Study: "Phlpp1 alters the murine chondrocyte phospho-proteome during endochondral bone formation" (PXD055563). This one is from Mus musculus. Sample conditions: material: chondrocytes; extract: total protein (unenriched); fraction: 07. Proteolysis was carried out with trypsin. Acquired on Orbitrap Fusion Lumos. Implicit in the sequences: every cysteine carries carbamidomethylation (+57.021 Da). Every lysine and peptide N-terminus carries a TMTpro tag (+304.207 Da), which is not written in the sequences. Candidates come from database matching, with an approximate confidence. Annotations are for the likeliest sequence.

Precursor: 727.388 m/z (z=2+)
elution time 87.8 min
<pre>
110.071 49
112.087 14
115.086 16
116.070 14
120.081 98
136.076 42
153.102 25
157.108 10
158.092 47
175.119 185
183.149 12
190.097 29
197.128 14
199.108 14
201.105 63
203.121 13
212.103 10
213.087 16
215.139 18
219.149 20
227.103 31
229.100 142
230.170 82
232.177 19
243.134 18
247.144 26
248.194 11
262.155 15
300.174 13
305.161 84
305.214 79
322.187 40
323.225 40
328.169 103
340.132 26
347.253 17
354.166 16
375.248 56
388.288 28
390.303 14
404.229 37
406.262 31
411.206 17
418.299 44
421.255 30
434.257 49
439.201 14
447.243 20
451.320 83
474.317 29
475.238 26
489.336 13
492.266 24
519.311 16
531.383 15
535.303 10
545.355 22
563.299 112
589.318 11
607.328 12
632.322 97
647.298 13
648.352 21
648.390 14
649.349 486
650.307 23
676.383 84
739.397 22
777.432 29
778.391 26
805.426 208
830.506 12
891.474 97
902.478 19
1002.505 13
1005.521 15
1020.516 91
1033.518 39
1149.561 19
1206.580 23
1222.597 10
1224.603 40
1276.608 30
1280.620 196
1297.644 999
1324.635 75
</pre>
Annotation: 649.349 y5, 805.426 b4, 175.119 y1, 563.299 b2, 328.169 int. PMV, 120.081 F immonium, 891.474 y7, 632.322 y5-NH3, 1020.516 y8, 305.161 y2-NH3, 676.383 b3, 305.214 tag ion, 434.257 b1, 158.092 y1-NH3, 322.187 y2, 1033.518 b6, 404.229 y3-NH3, 406.262 a1, 421.255 y3, 777.432 a4, 778.391 y6, 475.238 int. PMVF, 902.478 b5, 1005.521 a6, 112.087 R-NH3 immonium, 648.390 a3, 1002.505 y8-H2O, 157.108 y1-H2O, 535.303 a2
Peptide candidates:
- EELEPMVFR, 99%
Modifications: only the fixed ones; Molecular formula: C59[13C]7H105N13[15N]2O19S; Monoisotopic mass: 1452.7607 Da; Intensity explained: 44%; Bond coverage: 8 of 8; Protein: Prolyl endopeptidase (Prep, Q9QUR6); Measured neutral mass: 1452.761 Da